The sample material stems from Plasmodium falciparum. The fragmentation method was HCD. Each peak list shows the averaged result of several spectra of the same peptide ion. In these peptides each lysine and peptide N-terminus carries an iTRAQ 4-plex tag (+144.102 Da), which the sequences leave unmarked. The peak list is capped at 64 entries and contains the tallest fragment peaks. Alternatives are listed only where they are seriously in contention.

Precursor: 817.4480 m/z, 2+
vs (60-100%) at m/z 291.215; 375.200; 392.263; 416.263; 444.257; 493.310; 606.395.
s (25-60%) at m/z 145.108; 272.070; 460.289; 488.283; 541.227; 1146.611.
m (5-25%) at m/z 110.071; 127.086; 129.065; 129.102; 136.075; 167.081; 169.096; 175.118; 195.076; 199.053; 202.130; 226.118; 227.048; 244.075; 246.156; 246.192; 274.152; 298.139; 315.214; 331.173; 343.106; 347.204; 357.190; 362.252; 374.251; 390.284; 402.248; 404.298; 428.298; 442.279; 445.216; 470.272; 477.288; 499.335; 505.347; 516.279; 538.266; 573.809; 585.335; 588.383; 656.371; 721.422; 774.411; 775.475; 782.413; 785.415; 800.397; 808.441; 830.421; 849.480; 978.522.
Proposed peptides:
1. ETLPAEQDLTTK (confidence 0.99)
Mods: only the fixed ones
Formula: C65[13C]6H120N16[15N]2O25
Theoretical neutral mass: 1632.8814 Da
Explained intensity: 60%
Stretches of unproven order: none
Assigned peaks: 145.108 whole tag; 169.096 internal PA; 246.156 a(1); 274.152 b(1); 291.215 y(1); 298.139 internal PAE; 347.204 a(2); 357.190 b(2)-H2O; 374.251 y(2)-H2O; 375.200 b(2); 392.263 y(2); 460.289 a(3); 470.272 b(3)-H2O; 488.283 b(3); 493.310 y(3); 516.279 y(8)-H2O++; 541.227 internal PAEQD; 573.809 y(9)++; 585.335 b(4); 588.383 y(4)-H2O; 606.395 y(4); 656.371 b(5); 721.422 y(5); 785.415 b(6); 808.441 precursor-H2O++; 849.480 y(6); 978.522 y(7); 1146.611 y(9)